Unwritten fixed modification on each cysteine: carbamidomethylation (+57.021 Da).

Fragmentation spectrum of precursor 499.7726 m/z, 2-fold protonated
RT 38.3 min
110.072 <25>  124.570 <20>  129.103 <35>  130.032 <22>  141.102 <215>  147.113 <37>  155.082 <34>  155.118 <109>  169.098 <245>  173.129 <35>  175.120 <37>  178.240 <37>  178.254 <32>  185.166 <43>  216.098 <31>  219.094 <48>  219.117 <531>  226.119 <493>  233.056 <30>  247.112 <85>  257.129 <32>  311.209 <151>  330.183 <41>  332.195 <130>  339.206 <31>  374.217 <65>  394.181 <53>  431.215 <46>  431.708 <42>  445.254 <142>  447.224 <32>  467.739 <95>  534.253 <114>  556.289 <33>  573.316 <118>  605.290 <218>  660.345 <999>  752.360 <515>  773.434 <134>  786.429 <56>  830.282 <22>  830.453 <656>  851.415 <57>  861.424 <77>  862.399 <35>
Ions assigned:
y1	175.120
y3	374.217
y4	445.254
y5	573.316
y6	660.345
y7	773.434
y8	830.453
b2	169.098
b3	226.119
b4	339.206
y5-NH3	556.289
a2	141.102
a4	311.209
int. SQ	216.098
Assignment: [Delta:H(2)C(2)]-AAGISQAQAR (confidence 85%); else anything else (confidence 15%)
Modified residues: an acetaldehyde adduct on the N-terminus | Bonds covered: 7 of 9 | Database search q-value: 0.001 | Organism: Caenorhabditis elegans | Measured neutral mass: 997.531 Da

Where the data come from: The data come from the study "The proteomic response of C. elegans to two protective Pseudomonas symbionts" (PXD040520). Taxonomy: Caenorhabditis elegans. The sample: material: whole body; genotype: wild type; treatment: Pseudomonas lurida MYb11; time: 12 h post L4 (young adult); medium: peptone-free medium plates. Proteolysis: trypsin. The peptide ions were fragmented by HCD; the mass spectrometer was Orbitrap Fusion Lumos.